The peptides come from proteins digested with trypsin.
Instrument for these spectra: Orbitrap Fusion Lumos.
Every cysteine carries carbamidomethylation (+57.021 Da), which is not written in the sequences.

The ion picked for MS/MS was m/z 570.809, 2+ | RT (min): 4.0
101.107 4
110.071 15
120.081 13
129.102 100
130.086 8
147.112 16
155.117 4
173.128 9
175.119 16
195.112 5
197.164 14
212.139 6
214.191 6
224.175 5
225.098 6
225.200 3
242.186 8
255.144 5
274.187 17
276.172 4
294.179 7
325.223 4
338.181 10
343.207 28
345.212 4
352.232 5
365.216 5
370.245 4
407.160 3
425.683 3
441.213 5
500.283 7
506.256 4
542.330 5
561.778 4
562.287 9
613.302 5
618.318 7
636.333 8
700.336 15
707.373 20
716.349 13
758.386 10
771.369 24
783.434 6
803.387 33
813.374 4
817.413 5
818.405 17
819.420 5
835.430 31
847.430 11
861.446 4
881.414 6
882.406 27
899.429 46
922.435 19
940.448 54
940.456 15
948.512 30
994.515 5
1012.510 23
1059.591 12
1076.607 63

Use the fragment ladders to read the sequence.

The precursor's neutral mass is 1139.603 Da, given m/z 570.809 and charge 2+.

y series read C-terminus first; origin at water plus a proton (19.018):
y1 147.112: +128.094 = K
y2 294.179: +147.067 = F
y3 365.216: +71.037 = A
y5 613.302: +248.086 = maybe M(+15.99) + T; order not shown
y6 700.336: +87.034 = S
y7 771.369: +71.033 = A
y8 899.429: +128.060 = Q
y9 1012.510: +113.081 = L/I
MH+ minus the last y ion: 128.10 = K

b fragments, read from the N-terminus, starting with one proton (1.007):
b2 242.186: +241.179 = maybe K + L/I; order not shown
b3 370.245: +128.059 = Q
b 847.430: +477.185 = a gap, left open
b 994.515: +147.085 = F
From the end of the b ladder to the whole peptide (MH+, less water): 128.09 = K

Together the steps give KLQAS[gap 248.086]AFK, with each open stretch written as its mass. I and L are not distinguished.

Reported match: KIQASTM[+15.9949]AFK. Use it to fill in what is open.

Gap 248.086 -> TM[+15.9949] (248.083)
Calculated mass 1139.601 Da; observed 1139.603 Da.

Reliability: 0.99
Ion assignments:
- 129.102: y1-H2O
- 899.429: y8
- 835.430: y8-CH4SO
- 948.512: y9-CH4SO
- 882.406: y8-NH3
- 771.369: y7
- 1012.510: y9
- 707.373: y7-CH4SO
- 147.112: y1
- 700.336: y6
- 120.081: Imm-F
- 847.430: b8
- 758.386: b7-H2O
- 562.287: p-NH3++
- 242.186: b2
- 636.333: y6-CH4SO
- 130.086: y1-NH3
- 294.179: y2
- 881.414: y8-H2O
- 783.434: b8-CH4SO
- 214.191: a2
- 365.216: y3
- 613.302: y5
- 224.175: b2-H2O
- 994.515: b9
- 352.232: b3-H2O
- 441.213: y8-H2O++
- 101.107: a1
- 370.245: b3
- 276.172: y2-H2O
- 407.160: int ASTM[+15.9949]